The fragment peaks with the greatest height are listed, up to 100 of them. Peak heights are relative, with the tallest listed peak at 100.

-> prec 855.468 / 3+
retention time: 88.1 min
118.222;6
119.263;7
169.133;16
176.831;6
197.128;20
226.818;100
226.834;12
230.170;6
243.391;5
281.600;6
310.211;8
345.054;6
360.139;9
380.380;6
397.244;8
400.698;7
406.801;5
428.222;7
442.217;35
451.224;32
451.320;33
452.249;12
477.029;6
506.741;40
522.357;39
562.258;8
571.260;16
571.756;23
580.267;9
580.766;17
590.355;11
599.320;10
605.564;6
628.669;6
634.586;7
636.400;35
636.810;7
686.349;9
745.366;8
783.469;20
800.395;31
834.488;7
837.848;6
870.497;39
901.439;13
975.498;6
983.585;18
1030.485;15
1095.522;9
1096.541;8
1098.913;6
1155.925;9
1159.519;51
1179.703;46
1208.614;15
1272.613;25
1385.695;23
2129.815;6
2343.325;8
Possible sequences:
1. (+304.21)-M(+15.99)FSNTEELLPVISFNAK(+304.21) (prob. 99%)
Modifications: a TMTpro tag on the N-terminus, oxidation on M1 and a TMTpro tag on K17
Calculated mass: 2563.3853 Da
Share of listed intensity explained: 53%
Cleavages seen: 15 of 16
Measured neutral mass: 2563.382 Da
Residues the ladder does not order: P10-V11
Fragment ions:
PV-CO internal	169.133
PV internal	197.128
LPV internal	310.211
TEE internal	360.139
PVIS internal	397.244
y1	451.320
b1	452.249
y2	522.357
y8++	590.355
b2	599.320
y3	636.400
b3	686.349
y4	783.469
b4	800.395
y5	870.497
b5	901.439
y6	983.585
b6	1030.485
b7-CH4SO	1095.522
b7	1159.519
y8	1179.703
b8-CH4SO	1208.614
b8	1272.613
b9	1385.695

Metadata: Enzyme used for proteolysis: trypsin. Spectrometer: Orbitrap Fusion Lumos.